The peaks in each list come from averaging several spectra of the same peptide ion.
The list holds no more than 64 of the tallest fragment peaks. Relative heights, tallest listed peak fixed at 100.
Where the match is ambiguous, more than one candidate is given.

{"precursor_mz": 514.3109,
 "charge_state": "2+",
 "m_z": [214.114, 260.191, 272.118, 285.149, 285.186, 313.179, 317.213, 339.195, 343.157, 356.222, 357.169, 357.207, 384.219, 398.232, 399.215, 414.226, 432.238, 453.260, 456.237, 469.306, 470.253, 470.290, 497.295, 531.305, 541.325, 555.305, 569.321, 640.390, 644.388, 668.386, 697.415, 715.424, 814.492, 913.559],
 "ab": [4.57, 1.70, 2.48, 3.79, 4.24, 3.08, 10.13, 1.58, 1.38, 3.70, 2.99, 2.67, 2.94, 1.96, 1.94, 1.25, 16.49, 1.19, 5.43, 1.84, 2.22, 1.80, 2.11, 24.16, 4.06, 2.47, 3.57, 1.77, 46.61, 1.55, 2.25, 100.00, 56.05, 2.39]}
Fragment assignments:
b3: 214.114
y2: 260.191
internal VDG: 272.118
a4: 285.186
b4: 313.179
y3: 317.213
a5: 356.222
b5: 384.219
internal ALVD: 399.215
y4-H2O: 414.226
y4: 432.238
a6: 469.306
b6: 497.295
y5: 531.305
y6: 644.388
y7-H2O: 697.415
y7: 715.424
y8: 814.492
y9: 913.559
Interpretation: GGVVALVDGLK - 99%
Modified residues: none; Chemical formula: C46H82N12O14; Calculated mass: 1026.6073 Da; Bonds covered: 8 of 10

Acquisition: The sample is from Zea mays. Precursor fragmentation: CID.